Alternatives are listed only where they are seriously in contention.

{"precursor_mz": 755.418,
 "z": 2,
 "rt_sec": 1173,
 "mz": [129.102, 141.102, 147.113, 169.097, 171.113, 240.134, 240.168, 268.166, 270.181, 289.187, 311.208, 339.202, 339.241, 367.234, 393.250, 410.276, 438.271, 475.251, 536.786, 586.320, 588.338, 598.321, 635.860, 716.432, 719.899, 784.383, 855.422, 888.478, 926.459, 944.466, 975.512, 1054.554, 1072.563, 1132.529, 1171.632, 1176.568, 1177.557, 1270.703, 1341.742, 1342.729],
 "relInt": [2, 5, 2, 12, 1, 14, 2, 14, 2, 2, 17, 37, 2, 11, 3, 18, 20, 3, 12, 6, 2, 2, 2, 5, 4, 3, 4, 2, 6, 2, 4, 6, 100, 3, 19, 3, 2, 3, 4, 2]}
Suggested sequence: APAVVPSGDKIGEAAK, very high, 99%
Chemical formula: C66H112N18O22; Calculated monoisotopic mass: 1508.8199 Da; Share of listed intensity explained: 91%; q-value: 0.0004; Precursor neutral mass: 1508.821 Da; Cleavage: one end was not made by the enzyme; Order not fixed by the main ion series: G8-D9, G12-E13
Fragment matches: y1 +K (147.11), y3 +AA (289.19), y5 +GE (475.25), y6 +I (588.34), y7 +K (716.43), y9 +GD (888.48), y10 +S (975.51), y11 +P (1072.56), y11++ (536.79), y12 +V (1171.63), y12++ (586.32), y13 +V (1270.70), y13++ (635.86), y14 +A (1341.74), y15++ +P (719.90), b2 +AP (169.10), b3 +A (240.13), b4 +V (339.20), b5 +V (438.27), y1-H2O (129.10), y11-H2O (1054.55), a2 (141.10), a4 (311.21), a5 (410.28), int. AV (171.11), int. PAV (268.17), int. AVV (270.18), int. PAVV (367.23), int. PSGDKI (598.32)

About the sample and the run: Digestion protease: trypsin. The experiment used HCD for fragmentation.